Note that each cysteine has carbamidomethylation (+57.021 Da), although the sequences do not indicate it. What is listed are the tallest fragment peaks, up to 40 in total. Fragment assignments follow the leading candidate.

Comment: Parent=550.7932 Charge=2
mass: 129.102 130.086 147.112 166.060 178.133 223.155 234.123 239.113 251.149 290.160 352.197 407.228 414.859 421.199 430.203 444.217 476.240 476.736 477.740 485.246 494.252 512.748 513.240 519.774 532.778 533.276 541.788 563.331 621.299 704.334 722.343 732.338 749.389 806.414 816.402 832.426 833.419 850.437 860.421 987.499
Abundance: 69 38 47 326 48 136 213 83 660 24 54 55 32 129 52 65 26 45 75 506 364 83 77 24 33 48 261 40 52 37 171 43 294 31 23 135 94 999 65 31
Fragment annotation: y1 +K at 147.112, y3 +PY at 407.228, y4 +R at 563.331, y6 +GE at 749.389, y7 +T at 850.437, y8 +H at 987.499, y8^2 at 494.252, b2 +IH at 251.149, b3 +T at 352.197, b8^2 at 477.740, y1-18 at 129.102, y1-17 at 130.086, y7-18 at 832.426, y7-17 at 833.419, y8-18^2 at 485.246, a2 at 223.155, precursor-18^2 at 541.788, internal HT at 239.113, internal TGER at 444.217
Best candidate: IHTGERPYK
Est. probability: 85%
Runners-up: LHTGERPYK (confidence 10%)
Chemical formula: C49H77N15O14; Calculated monoisotopic mass: 1099.5774 Da; Error: -5.1 ppm; Explained intensity: 72%

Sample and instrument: Derived from Homo sapiens. Sample details: run type: fraction series; strain: HEK293; material: cells; dose: 1 mg peptide; fraction: 06. The enzyme used for digestion was trypsin. Fragmentation by HCD.